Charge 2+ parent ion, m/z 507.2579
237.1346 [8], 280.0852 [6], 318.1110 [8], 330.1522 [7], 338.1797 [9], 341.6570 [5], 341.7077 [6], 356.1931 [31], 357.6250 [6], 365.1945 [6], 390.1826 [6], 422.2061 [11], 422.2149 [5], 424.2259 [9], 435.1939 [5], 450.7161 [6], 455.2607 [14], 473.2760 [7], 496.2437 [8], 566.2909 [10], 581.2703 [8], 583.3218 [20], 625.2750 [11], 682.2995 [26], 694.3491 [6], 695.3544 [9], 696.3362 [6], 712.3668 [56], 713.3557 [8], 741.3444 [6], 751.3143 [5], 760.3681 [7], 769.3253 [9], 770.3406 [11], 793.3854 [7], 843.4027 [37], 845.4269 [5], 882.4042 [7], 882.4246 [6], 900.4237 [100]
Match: LGMEQVHSL
Probability: 99%
Lower-ranked matches: none close
Calculated mass: 1012.5012 Da
Intensity explained: 63%
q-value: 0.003
Interpreted peaks:
* 237.1346 = internal-VH
* 318.1110 = internal-GME
* 338.1797 = y_3-H2O
* 356.1931 = y_3
* 365.1945 = internal-QVH
* 422.2061 = y_7++
* 450.7161 = y_8++
* 455.2607 = y_4
* 566.2909 = y_5-NH3
* 583.3218 = y_5
* 694.3491 = y_6-H2O
* 712.3668 = y_6
* 843.4027 = y_7
* 882.4042 = b_8
* 900.4237 = y_8

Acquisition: The sample originates from Mus musculus. Conditions of this sample: material: plasma; extract: endogenous peptide extract. Note that the peptides were measured with no protease digestion. The measurements were made on timsTOF HT.